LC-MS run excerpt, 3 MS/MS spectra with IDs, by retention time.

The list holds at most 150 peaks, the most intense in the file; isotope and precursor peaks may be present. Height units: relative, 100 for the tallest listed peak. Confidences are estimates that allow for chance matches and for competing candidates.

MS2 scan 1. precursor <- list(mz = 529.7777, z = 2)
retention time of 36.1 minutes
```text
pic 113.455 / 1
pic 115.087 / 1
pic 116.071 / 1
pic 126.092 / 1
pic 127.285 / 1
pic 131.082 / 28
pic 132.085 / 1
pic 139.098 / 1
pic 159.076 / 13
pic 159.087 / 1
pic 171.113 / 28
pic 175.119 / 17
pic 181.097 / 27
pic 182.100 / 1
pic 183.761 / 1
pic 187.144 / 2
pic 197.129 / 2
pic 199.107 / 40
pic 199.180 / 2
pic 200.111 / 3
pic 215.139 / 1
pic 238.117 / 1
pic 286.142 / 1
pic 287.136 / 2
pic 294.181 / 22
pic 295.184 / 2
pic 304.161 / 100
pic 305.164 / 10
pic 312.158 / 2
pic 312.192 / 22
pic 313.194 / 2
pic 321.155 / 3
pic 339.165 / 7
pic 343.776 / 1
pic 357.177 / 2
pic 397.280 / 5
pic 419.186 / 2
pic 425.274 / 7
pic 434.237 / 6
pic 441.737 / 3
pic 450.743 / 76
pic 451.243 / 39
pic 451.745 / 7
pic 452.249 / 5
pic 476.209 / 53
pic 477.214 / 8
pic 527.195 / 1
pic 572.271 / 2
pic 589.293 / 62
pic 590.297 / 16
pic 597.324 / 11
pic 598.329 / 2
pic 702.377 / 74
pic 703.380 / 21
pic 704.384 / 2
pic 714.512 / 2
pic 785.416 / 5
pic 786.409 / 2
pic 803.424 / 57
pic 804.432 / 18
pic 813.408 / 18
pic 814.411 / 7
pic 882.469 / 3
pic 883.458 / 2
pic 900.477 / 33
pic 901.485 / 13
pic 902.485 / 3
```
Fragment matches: y(1) 175.119, y(2) 304.161, y(3) 419.186, y(4) 476.209, y(5) 589.293, y(6) 702.377, y(7) 803.424, y(8) 900.477, y(8) 2+ 450.743, b(2) 159.076, b(4) 357.177, y(2)-NH3 287.136, y(5)-NH3 572.271, y(5)-H2O 2+ 286.142, y(7)-H2O 785.416, y(8)-H2O 882.469, y(8)-NH3 883.458, y(8)-H2O 2+ 441.737, b(3)-H2O 238.117, b(4)-H2O 339.165, a(2) 131.082, internal-LG 171.113, internal-PT-H2O 181.097, internal-TL-CO 187.144, internal-TL-H2O 197.129, internal-PT 199.107, internal-TL 215.139, internal-PTL-H2O 294.181, internal-PTL 312.192, internal-PTLL 425.274, internal-PTLLGD 597.324, a(2) isotope 132.085, internal-PT-H2O isotope 182.100, internal-PT isotope 200.111, internal-PTL-H2O isotope 295.184, y(2) isotope 305.164, internal-PTL isotope 313.194, y(8) 2+ isotope 451.243, y(8) 2+ 2nd isotope 451.745, y(8) 2+ 3rd isotope 452.249, y(4) isotope 477.214, y(5) isotope 590.297, internal-PTLLGD isotope 598.329, y(6) isotope 703.380, y(6) 2nd isotope 704.384, y(7) isotope 804.432, y(8) isotope 901.485, y(8) 2nd isotope 902.485
Proposed peptide: SAPTLLGDER (secure, 99%)

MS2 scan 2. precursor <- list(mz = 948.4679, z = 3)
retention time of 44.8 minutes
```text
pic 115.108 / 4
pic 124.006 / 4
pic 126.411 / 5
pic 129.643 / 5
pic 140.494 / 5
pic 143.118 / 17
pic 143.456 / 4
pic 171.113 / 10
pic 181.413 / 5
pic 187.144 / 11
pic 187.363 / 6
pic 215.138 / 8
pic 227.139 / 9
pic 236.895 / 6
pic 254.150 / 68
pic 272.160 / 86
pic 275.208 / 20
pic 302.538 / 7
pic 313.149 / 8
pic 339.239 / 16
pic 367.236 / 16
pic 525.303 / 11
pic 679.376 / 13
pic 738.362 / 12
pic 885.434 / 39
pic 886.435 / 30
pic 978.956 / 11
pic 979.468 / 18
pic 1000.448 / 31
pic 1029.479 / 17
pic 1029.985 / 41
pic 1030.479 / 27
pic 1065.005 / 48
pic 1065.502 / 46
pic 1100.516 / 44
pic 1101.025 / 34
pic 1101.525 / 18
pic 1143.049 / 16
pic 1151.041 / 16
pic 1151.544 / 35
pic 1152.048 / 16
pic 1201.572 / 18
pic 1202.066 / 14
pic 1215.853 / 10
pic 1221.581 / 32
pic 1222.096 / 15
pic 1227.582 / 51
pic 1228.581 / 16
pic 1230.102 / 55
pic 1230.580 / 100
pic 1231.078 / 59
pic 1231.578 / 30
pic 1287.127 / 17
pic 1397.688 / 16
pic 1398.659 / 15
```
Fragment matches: y(2) 275.208, y(7) 738.362, y(8) 885.434, y(9) 1000.448, y(12) 1227.582, y(14) 1397.688, y(20) 2+ 978.956, y(21) 2+ 1029.479, y(22) 2+ 1065.005, y(23) 2+ 1100.516, y(24) 2+ 1151.041, y(25) 2+ 1201.572, y(26) 2+ 1230.102, b(2) 171.113, b(3) 272.160, y(26)-NH3 2+ 1221.581, b(3)-H2O 254.150, b(4)-H2O 367.236, b(6)-H2O 525.303, a(2) 143.118, internal-LT-CO 187.144, internal-LT 215.138, y(8) isotope 886.435, y(22) 2+ isotope 1065.502, y(23) 2+ isotope 1101.025, y(23) 2+ 2nd isotope 1101.525, y(24) 2+ isotope 1151.544, y(24) 2+ 2nd isotope 1152.048, y(25) 2+ isotope 1202.066, y(12) isotope 1228.581
Proposed peptide: GLTLGTTAATSTAGNEGLGGIDFSSSSDKK (secure, 99%)

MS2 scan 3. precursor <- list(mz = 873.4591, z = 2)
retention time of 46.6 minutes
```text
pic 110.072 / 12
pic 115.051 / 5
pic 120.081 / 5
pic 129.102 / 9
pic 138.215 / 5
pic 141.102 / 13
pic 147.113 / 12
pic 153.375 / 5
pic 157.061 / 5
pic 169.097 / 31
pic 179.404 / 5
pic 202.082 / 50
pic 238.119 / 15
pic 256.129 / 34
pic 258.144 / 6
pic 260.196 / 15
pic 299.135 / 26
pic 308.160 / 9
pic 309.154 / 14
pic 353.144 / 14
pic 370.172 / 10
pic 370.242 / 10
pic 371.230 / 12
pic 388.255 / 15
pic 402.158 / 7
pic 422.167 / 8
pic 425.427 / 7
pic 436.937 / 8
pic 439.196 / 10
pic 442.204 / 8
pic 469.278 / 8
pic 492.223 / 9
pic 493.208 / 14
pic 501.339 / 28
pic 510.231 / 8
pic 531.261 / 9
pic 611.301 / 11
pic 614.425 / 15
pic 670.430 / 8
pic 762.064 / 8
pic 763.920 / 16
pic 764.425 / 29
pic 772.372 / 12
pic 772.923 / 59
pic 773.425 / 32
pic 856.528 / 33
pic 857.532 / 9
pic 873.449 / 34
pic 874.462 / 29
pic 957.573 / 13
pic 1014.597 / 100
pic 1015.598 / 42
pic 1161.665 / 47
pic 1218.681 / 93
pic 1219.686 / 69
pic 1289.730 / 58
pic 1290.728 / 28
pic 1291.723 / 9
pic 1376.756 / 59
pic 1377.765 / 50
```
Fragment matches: y(1) 147.113, y(2) 260.196, y(3) 388.255, y(4) 501.339, y(5) 614.425, y(8) 856.528, y(9) 957.573, y(10) 1014.597, y(11) 1161.665, y(12) 1218.681, y(13) 1289.730, y(14) 1376.756, y(16) 2+ 772.923, b(2) 202.082, b(3) 299.135, b(4) 370.172, y(1)-H2O 129.102, y(3)-H2O 370.242, y(3)-NH3 371.230, y(16)-H2O 2+ 763.920, b(4)-NH3 353.144, b(5)-H2O 439.196, b(6)-H2O 510.231, internal-GG 115.051, internal-PA-CO 141.102, internal-PA 169.097, internal-PAS-H2O 238.119, internal-PAS 256.129, Imm-F 120.081, y(16)-H2O 2+ isotope 764.425, y(16) 2+ isotope 773.425, y(8) isotope 857.532, y(10) isotope 1015.598, y(12) isotope 1219.686, y(13) isotope 1290.728, y(13) 2nd isotope 1291.723, y(14) isotope 1377.765
Proposed peptide: SNPASAGFGTGGQLLQLK (secure, 99%)

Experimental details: The origin of the sample is Homo sapiens. The spectra were recorded with HCD fragmentation.